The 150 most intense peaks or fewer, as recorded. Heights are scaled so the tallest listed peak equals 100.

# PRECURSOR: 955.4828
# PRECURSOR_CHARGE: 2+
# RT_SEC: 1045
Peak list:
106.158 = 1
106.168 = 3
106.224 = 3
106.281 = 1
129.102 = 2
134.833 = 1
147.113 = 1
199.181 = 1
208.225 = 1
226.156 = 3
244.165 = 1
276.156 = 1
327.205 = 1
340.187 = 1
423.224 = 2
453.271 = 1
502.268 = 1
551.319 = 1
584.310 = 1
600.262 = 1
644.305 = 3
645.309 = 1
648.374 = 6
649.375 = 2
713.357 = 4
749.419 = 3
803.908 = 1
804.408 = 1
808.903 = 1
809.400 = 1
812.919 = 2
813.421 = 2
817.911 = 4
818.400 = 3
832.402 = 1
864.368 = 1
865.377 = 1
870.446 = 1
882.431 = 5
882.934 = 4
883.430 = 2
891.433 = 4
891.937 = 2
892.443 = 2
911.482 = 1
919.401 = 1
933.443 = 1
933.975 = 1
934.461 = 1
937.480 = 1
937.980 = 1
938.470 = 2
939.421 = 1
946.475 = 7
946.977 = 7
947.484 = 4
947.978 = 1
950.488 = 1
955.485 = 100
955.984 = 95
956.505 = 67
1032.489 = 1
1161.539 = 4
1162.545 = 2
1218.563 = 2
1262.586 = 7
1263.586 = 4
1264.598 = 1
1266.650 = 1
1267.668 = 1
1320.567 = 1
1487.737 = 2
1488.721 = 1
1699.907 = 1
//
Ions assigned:
ion	m/z
y1-H2O	129.10
y1	147.11
internal PK	226.16
y2	276.16
internal TPK	327.21
y3	423.22
internal PKFE	502.27
y4	551.32
b6	644.31
b6+i	645.31
y5	648.37
y5+i	649.38
y6	749.42
y14-H2O^2	803.91
y14-NH3^2	804.41
b15-H2O^2	808.90
b15-H2O^2+i	809.40
y14^2	812.92
y14^2+i	813.42
b15^2	817.91
b16^2	882.43
b16^2+i	882.93
b16^2+2i	883.43
b9	919.40
prec-H2O^2	946.48
prec-H2O^2+i	946.98
prec-H2O^2+2i	947.48
prec-H2O^2+3i	947.98
prec^2	955.49
prec^2+i	955.98
b10	1032.49
b11	1161.54
b11+i	1162.55
b12	1262.59
b12+i	1263.59
b12+2i	1264.60
y11	1266.65
b14	1487.74
First choice: GIDRSDSTSLETPKFEK (almost certain)
Mods: none
Molecular formula: C81H132N22O31
Mass error: +4.3 ppm
Intensity explained: 71%
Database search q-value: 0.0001
Precursor neutral mass: 1908.951 Da

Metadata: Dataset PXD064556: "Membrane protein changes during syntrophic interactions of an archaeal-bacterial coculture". Species in the dataset: Nitratidesulfovibrio vulgaris str. Hildenborough and Methanococcus maripaludis S2. Sample conditions: treatment: monoculture; material: whole cells; medium: CCMA medium, anaerobic, 37 °C; time: stationary phase. Digestion of the proteins employed trypsin. The instrument was Orbitrap Exploris 480, and the fragmentation method was HCD.